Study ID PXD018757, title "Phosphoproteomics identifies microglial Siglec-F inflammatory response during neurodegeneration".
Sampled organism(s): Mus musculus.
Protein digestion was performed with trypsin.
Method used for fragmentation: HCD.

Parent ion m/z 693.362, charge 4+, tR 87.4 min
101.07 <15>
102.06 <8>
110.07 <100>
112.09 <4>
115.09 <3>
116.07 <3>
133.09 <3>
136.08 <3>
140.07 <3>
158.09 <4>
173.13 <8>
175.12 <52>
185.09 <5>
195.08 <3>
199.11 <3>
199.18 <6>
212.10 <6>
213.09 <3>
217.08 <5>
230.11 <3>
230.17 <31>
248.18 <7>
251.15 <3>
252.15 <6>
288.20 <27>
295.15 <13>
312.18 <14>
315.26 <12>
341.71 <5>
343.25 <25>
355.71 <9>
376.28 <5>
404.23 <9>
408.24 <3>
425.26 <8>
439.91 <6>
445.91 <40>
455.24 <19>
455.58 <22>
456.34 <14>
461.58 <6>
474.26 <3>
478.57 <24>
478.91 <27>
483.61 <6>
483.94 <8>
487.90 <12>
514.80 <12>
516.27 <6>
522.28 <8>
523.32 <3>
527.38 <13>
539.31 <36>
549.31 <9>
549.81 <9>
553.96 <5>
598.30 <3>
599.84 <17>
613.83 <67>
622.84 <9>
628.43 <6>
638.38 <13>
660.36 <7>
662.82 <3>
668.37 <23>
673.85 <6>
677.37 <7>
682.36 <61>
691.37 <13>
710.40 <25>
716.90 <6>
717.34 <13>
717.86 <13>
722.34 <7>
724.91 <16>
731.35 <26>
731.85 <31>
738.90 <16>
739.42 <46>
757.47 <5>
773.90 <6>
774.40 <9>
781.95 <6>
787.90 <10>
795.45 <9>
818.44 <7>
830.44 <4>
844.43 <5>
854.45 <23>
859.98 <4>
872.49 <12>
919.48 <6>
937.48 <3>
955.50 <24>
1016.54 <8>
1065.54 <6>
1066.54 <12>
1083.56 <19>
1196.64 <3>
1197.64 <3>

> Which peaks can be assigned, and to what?
175.12 -> y1, 312.18 -> y2, 425.26 -> y3, 539.31 -> y4, 638.38 -> y5, 739.42 -> y6, 854.45 -> y7, 955.50 -> y8, 1083.56 -> y9, 1196.64 -> y10, 343.25 -> b1, 456.34 -> b2, 527.38 -> b3, 628.43 -> b4, 757.47 -> b5, 872.49 -> b6, 514.80 -> b7^2+, 598.30 -> b8^2+, 662.82 -> b9^2+, 731.35 -> b10^2+, 487.90 -> b10^3+, 787.90 -> b11^2+, 844.43 -> b12^2+, 158.09 -> y1-NH3, 295.15 -> y2-NH3, 408.24 -> y3-NH3, 522.28 -> y4-NH3, 937.48 -> y8-H2O, 1065.54 -> y9-H2O, 1066.54 -> y9-NH3, 549.31 -> b8-H3PO4^2+, 613.83 -> b9-H3PO4^2+, 682.36 -> b10-H3PO4^2+, 722.34 -> b10-H2O^2+, 738.90 -> b11-H3PO4^2+, 795.45 -> b12-H3PO4^2+, 315.26 -> a1, 212.10 -> int. QT-H2O, 217.08 -> int. TD, 230.11 -> int. QT, 251.15 -> int. HL, 101.07 -> immonium Q, 102.06 -> immonium E, 110.07 -> immonium H, 112.09 -> immonium R-NH3, 230.17 -> intact tag, 549.81 -> b8-H3PO4^2+ 13C, 731.85 -> b10^2+ 13C, 1197.64 -> y10 13C

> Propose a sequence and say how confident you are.
[TMT6plex]-ILATEDRS[Phospho]EHLIQTDTVNLHR - confident, 99%

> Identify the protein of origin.
Ras-related protein Rab-9A (Rab9a, Q9R0M6), residues 172 to 192.

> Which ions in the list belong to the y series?
y1, y2, y3, y4, y5, y6, y7, y8, y9 and y10.